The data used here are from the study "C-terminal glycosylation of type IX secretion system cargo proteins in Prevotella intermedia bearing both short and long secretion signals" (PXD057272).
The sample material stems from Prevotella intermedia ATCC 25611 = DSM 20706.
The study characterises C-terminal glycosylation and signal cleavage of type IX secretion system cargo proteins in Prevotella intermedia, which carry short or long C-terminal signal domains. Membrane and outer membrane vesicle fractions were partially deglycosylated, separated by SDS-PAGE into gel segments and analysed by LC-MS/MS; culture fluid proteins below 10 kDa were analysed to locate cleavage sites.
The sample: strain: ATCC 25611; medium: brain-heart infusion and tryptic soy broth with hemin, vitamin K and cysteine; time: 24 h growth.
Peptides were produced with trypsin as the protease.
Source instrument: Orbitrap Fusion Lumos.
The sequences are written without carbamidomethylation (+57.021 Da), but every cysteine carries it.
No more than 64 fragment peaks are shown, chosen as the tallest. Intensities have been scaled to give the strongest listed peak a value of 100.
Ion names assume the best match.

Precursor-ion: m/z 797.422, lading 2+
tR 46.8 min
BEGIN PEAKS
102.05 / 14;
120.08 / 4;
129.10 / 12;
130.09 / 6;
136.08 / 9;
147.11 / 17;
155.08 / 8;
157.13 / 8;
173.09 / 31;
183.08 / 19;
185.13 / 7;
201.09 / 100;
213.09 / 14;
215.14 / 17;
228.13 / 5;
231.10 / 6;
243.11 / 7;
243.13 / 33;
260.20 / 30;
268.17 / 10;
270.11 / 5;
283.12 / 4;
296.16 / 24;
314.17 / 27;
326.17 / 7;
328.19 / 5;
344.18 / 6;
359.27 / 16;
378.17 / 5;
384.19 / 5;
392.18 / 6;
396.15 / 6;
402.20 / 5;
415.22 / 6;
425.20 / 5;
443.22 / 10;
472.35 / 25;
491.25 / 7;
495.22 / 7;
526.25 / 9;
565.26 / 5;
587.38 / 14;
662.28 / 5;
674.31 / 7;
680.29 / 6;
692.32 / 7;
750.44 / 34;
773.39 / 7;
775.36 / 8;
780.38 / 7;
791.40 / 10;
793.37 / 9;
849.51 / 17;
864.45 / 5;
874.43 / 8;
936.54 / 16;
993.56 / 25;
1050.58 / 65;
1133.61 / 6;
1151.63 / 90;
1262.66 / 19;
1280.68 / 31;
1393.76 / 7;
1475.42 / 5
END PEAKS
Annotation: 147.11 y1 | 260.20 y2 | 359.27 y3 | 472.35 y4 | 587.38 y5 | 750.44 y6 | 849.51 y7 | 936.54 y8 | 993.56 y9 | 1050.58 y10 | 1151.63 y11 | 1280.68 y12 | 1393.76 y13 | 201.09 b2 | 314.17 b3 | 443.22 b4 | 129.10 y1-H2O | 130.09 y1-NH3 | 1133.61 y11-H2O | 1262.66 y12-H2O | 183.08 b2-H2O | 296.16 b3-H2O | 425.20 b4-H2O | 526.25 b5-H2O | 102.05 a1 | 173.09 a2 | 415.22 a4 | 157.13 internal AL-CO | 185.13 internal AL | 213.09 internal ET-H2O | 215.14 internal LE-CO | 231.10 internal ET | 243.13 internal LE | 326.17 internal LET-H2O | 328.19 internal DLV | 344.18 internal LET | 378.17 internal VYD | 392.18 internal YDL | 491.25 internal VYDL | 136.08 Imm-Y
Ranking:
1. EALETGGSVYDLVLK | 99%
Modifications: none
Elemental formula: C71H116N16O25
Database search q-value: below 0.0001
Measured neutral mass: 1592.829 Da